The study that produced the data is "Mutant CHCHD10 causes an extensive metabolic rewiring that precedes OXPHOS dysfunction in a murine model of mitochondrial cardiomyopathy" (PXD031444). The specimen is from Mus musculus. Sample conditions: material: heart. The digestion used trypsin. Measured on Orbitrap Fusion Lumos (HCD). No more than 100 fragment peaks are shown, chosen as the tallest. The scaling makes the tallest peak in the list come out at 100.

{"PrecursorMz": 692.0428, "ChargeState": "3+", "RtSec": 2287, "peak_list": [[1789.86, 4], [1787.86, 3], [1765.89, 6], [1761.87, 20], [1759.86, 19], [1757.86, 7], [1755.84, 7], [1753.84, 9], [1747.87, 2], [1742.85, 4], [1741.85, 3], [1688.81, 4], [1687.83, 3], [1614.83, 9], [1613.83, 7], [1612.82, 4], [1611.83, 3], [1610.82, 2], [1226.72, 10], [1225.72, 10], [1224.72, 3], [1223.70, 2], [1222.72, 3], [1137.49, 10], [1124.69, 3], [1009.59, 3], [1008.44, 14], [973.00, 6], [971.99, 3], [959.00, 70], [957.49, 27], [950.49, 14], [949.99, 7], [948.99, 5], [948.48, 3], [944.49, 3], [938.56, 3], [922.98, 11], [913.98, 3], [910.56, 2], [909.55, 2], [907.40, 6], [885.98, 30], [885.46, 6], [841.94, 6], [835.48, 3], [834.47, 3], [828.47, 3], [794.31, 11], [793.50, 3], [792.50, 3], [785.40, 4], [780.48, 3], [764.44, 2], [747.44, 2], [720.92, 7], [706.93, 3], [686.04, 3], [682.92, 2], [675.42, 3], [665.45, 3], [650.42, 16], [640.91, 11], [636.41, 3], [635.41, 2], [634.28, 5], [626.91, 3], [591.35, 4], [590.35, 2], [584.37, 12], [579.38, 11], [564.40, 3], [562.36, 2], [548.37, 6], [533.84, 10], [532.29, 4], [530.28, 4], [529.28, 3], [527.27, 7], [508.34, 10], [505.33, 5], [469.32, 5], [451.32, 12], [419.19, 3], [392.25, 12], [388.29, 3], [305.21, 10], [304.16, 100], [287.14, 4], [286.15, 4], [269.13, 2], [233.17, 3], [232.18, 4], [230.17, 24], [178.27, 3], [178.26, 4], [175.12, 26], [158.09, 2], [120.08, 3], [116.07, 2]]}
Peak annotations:
175.12: y1
304.16: y2
419.19: y3
634.28: y5
794.31: y6
907.40: y7
1008.44: y8
1137.49: y9
785.40: y10(2+)
841.94: y11(2+)
392.25: b1
505.33: b2
469.32: b3(2+)
533.84: b4(2+)
584.37: b5(2+)
640.91: b6(2+)
720.92: b7(2+)
764.44: b8(2+)
828.47: b9(2+)
885.98: b10(2+)
158.09: y1-NH3
286.15: y2-H2O
287.14: y2-NH3
686.04: precursor-H2O(3+)
305.21: cleaved tag
Peptide: (tmtpro)-SIK(tmtpro)ETIC(cam)SQDER
Estimated probability: 99%
Calculated monoisotopic mass: 2073.1021 Da | Backbone bonds with an ion: 11 of 11 | Protein: Coronin-1C (Coro1c, Q9WUM4) | Protein positions: 450-461 | Species: Mus musculus